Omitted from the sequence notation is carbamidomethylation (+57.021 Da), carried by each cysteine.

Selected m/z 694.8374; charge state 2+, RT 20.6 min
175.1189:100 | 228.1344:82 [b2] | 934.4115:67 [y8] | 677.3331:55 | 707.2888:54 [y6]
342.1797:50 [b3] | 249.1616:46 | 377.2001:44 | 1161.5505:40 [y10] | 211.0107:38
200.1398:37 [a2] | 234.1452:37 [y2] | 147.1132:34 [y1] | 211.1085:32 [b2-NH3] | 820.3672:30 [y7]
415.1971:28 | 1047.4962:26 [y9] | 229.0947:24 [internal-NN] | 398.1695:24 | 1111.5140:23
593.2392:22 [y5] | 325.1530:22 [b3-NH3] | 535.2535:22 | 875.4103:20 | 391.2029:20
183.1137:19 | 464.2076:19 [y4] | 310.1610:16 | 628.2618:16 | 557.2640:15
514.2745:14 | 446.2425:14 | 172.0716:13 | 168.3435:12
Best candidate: LNNLNINEDDSK 0.99
Calculated monoisotopic mass: 1387.6579 Da; Explained intensity: 52%; Bond coverage: 9 of 11

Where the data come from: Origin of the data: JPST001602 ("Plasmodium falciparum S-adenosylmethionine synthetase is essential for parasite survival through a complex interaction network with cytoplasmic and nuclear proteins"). Recorded for this sample: organism: Plasmodium falciparum; strain: NF54; extract: streptavidin pull-down of biotinylated proteins; method: nanoLC-MS/MS Orbitrap Exploris 480 DDA positive mode. Proteolytic enzyme: trypsin. Frag. method: HCD.